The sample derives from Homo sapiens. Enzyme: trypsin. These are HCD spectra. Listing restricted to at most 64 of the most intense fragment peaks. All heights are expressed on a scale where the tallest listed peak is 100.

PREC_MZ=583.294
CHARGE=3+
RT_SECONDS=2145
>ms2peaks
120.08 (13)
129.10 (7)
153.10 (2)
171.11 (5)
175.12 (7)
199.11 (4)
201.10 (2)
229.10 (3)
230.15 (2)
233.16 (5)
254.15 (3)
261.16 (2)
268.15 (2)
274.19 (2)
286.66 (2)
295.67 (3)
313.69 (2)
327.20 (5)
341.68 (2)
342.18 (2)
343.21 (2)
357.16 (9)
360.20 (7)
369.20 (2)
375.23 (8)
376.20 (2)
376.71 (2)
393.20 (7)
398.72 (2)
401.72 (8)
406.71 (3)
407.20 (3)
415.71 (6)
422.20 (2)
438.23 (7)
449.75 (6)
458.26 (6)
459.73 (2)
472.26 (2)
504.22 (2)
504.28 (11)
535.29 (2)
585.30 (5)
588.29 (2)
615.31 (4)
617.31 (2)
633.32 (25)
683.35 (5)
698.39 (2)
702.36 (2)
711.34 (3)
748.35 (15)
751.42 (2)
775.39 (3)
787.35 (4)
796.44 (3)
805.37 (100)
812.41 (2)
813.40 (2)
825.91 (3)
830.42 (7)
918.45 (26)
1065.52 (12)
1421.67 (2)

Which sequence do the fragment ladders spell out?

A neutral mass of 1746.860 Da follows from the precursor at m/z 583.294 with charge 3+.

Take water plus a proton (19.018) as the start and read the y series from the C-terminus:
y1 175.12: +156.10 = R
y2 274.19: +99.07 = V
y3 375.23: +101.04 = T
y4 504.28: +129.05 = E
y5 633.32: +129.04 = E
y6 748.35: +115.03 = D
y7 805.37: +57.02 = G
y8 918.45: +113.08 = L/I
y9 1065.52: +147.07 = F
y(n) 1421.67: +356.15 = a gap, left open
Remaining mass between the last y ion and MH+: 326.20 = a gap, left open

The b ions, taken from the N-terminus, build up from a proton (1.007):
b2 199.11: +198.10 = a gap, perhaps P + T
b3 327.20: +128.09 = K
b(n) 683.35: +356.15 = a gap, left open
b(n) 830.42: +147.07 = F

Sequence with mass gaps: [198.10 Da]K[356.15 Da]FLGDEETVR. Any L could be I.

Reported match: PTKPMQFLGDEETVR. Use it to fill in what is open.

- PT: calculated 198.100, observed 198.10
- PMQ: calculated 356.152, observed 356.15
Calculated mass 1746.861 Da; observed 1746.860 Da.

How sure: near certain, 99%
Peak annotations: 175.12 is y1, 274.19 is y2, 375.23 is y3, 504.28 is y4, 633.32 is y5, 748.35 is y6, 805.37 is y7, 918.45 is y8, 459.73 is y8(2+), 1065.52 is y9, 1421.67 is y12, 711.34 is y12(2+), 775.39 is y13(2+), 825.91 is y14(2+), 199.11 is b2, 327.20 is b3, 683.35 is b6, 342.18 is b6(2+), 830.42 is b7, 415.71 is b7(2+), 472.26 is b8(2+), 615.31 is y5-H2O, 787.35 is y7-H2O, 588.29 is y10-H2O(2+), 812.41 is b7-H2O, 813.40 is b7-NH3, 406.71 is b7-H2O(2+), 407.20 is b7-NH3(2+), 171.11 is a2, 201.10 is internal PM-CO, 229.10 is internal PM, 230.15 is internal TK, 233.16 is internal FL-CO, 261.16 is internal FL, 357.16 is internal PMQ, 504.22 is internal PMQF, 617.31 is internal PMQFL, 120.08 is immonium F